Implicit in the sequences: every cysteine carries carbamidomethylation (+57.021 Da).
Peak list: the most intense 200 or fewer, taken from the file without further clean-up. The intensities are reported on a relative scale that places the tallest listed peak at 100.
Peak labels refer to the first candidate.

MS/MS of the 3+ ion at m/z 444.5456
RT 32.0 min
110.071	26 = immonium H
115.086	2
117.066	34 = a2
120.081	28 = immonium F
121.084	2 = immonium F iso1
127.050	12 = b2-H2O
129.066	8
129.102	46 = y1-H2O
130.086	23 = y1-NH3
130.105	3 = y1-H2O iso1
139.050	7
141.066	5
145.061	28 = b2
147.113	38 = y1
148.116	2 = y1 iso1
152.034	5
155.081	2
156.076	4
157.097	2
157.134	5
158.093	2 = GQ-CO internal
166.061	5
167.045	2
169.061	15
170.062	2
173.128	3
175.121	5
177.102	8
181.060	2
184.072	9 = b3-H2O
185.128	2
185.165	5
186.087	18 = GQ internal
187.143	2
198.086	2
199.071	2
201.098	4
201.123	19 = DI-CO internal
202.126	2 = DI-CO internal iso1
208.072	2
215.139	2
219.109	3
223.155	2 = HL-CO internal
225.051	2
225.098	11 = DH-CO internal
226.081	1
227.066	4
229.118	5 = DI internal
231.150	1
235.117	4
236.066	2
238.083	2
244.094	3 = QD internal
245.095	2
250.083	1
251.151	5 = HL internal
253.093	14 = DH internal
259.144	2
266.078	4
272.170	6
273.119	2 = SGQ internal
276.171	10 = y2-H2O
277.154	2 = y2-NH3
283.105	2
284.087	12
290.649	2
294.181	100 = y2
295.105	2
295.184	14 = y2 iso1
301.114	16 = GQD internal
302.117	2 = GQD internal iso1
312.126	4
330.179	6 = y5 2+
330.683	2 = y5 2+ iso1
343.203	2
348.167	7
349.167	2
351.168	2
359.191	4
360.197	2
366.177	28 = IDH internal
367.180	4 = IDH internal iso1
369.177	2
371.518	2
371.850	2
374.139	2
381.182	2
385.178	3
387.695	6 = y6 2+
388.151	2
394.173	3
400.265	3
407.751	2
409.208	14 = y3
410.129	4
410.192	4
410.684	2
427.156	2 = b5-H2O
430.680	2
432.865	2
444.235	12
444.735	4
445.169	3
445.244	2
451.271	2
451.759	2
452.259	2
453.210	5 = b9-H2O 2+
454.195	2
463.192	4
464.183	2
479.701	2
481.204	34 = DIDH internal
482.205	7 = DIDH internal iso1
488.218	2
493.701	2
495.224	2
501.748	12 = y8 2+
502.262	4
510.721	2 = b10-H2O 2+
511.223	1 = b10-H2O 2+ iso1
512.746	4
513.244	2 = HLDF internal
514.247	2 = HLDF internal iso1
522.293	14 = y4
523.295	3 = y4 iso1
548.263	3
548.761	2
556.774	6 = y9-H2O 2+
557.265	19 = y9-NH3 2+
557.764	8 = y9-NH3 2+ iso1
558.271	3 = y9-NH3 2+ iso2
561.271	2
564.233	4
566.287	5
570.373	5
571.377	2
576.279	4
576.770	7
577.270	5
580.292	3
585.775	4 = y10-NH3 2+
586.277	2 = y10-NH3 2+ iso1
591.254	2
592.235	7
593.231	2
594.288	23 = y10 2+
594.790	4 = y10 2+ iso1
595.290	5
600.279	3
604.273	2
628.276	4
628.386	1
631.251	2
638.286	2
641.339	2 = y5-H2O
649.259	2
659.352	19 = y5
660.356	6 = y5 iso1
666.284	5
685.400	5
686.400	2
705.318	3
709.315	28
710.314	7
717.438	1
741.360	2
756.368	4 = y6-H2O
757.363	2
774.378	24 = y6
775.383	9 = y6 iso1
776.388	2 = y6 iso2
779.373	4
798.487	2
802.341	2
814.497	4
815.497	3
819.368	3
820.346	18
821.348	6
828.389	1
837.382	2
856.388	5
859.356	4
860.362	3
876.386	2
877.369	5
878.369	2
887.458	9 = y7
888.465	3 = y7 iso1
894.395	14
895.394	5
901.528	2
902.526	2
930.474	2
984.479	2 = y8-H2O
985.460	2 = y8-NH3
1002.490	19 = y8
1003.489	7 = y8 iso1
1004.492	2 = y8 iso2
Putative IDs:
* GSGQDIDHLDFK [99%]
Calculated monoisotopic mass: 1330.6153 Da
Error: -0.3 ppm
Share of listed intensity explained: 63%
Cleavages seen: 9 of 11
Measured neutral mass: 1330.615 Da

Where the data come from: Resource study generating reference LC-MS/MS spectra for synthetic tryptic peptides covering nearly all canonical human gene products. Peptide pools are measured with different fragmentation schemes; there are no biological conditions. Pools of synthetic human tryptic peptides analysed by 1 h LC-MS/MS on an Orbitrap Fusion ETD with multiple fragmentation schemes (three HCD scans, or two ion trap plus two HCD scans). Conditions of this sample: run type: standard. Dissociation method: HCD. Sample: chemically synthesised peptides.